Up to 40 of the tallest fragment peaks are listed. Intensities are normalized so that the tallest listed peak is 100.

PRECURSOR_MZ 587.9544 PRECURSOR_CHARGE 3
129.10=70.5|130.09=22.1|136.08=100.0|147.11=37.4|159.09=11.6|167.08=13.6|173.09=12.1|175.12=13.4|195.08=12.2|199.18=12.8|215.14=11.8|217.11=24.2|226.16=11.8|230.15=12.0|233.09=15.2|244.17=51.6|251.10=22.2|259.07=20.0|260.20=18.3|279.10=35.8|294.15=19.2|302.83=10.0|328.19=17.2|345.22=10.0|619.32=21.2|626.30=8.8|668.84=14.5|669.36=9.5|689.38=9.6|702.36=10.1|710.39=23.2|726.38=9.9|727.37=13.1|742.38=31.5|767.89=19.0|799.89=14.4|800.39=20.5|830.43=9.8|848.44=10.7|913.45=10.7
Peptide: YDFVARNSSELSVM(ox)K - fairly confident
Explained intensity: 54%; Backbone bonds with an ion: 6 of 14; Protein: Epidermal growth factor receptor kinase substrate 8 (Eps8, Q08509); Location: 539-553; Residues the ladder does not order: A5-V13
Peaks accounted for:
129.10  y1-18
130.09  y1-17
136.08  imm Y
147.11  y1
230.15  y2-64
251.10  a2
279.10  b2
294.15  y2
619.32  y11^2
668.84  y12^2
742.38  y13^2
767.89  y14-64^2
799.89  y14^2
800.39  y14^2 iso1

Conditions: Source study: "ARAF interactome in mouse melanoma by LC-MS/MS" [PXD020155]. Derived from Mus musculus. The sample: strain: NRAS-mutated mouse melanoma cells; material: cultured melanoma cells; medium: HAM F-12 with 10% fetal bovine serum; extract: anti-ARAF immunoprecipitation, on-bead tryptic digest. Digestion protease: trypsin. The peptide ions were fragmented by HCD; the mass spectrometer was Q Exactive HF-X.